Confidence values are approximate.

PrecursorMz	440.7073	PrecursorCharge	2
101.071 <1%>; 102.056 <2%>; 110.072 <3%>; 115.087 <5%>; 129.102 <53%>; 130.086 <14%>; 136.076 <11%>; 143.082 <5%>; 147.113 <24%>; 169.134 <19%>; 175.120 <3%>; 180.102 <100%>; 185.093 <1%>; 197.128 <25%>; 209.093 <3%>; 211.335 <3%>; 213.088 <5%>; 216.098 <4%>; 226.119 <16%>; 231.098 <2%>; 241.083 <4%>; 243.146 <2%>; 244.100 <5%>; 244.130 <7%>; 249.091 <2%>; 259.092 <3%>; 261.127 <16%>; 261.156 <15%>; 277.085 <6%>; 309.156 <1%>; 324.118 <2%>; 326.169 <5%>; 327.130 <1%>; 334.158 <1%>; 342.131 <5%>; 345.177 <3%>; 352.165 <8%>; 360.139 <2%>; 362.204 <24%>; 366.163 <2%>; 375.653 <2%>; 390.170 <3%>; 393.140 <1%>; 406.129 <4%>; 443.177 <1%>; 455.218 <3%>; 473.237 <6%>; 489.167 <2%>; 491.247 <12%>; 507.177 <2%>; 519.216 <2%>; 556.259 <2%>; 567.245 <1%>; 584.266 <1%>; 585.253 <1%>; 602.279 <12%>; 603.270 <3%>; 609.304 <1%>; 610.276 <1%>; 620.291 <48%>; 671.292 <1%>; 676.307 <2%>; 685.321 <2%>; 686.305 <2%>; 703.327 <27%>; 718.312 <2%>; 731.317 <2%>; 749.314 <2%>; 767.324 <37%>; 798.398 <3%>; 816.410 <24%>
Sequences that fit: {"LM(ox)EETNK": "confident"}
Mods: oxidation on M2 | Precursor mass error: -0.8 ppm | Share of listed intensity explained: 57% | Protein: Uncharacterized acyl--CoA ligase YtcI (ytcI, C0SPB0) | Neutral mass: 879.400 Da
Fragment ions:
  102.056 immonium E
  129.102 y1-H2O
  130.086 y1-NH3
  147.113 y1
  197.128 b2-CH4SO
  243.146 y2-H2O
  244.130 y2-NH3
  261.127 b2
  261.156 y2
  326.169 b3-CH4SO
  342.131 int. EET-H2O
  345.177 y3-NH3
  360.139 int. EET
  362.204 y3
  375.653 y6-NH3++
  390.170 b3
  406.129 int. M(ox)EE
  455.218 b4-CH4SO
  473.237 y4-H2O
  491.247 y4
  507.177 int. M(ox)EET
  519.216 b4
  556.259 b5-CH4SO
  602.279 y5-H2O
  620.291 y5
  703.327 y6-CH4SO
  749.314 y6-H2O
  767.324 y6

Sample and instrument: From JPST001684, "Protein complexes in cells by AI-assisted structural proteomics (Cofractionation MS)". The biological source of the sample is Bacillus subtilis subsp. subtilis str. 168. Sample details: strain: 168. Digestion was done with trypsin. The peptides were measured on Q Exactive.